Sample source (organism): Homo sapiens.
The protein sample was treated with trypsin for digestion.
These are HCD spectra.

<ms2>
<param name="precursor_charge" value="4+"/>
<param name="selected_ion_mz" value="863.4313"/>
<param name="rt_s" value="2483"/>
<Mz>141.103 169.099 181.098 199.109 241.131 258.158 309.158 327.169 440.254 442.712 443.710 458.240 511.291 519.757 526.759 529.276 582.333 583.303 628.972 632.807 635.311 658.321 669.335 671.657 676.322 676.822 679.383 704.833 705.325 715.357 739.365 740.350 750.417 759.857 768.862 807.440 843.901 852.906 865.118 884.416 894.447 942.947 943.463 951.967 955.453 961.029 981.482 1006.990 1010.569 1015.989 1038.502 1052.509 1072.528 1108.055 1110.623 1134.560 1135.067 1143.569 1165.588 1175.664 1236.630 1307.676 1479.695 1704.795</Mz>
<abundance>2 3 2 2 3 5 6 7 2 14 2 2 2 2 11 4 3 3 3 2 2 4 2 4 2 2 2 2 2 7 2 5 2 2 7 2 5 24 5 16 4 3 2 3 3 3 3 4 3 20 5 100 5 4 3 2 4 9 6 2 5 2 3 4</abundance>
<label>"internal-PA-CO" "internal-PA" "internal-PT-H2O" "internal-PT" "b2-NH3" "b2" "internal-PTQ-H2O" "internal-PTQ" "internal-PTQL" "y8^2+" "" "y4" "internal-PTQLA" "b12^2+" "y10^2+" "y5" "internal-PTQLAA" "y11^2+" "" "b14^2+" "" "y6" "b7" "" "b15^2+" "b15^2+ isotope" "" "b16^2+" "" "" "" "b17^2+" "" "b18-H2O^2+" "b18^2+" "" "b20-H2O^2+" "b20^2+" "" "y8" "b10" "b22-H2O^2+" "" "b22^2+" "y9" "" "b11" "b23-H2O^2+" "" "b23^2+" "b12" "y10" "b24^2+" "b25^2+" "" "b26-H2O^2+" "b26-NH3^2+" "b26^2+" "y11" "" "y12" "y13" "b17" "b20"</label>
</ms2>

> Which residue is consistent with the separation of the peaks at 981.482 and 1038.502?
The residue matching the gap of 57.020 is glycine (G), residue mass 57.021.

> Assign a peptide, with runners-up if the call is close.
TRPGEAGPGASGPESGAGPAPTQLAALPAPEEAGPER
P(correct): 0.99
Other contenders: none close

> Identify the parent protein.
von Willebrand factor A domain-containing protein 1 (VWA1, Q6PCB0), residues 301 to 337.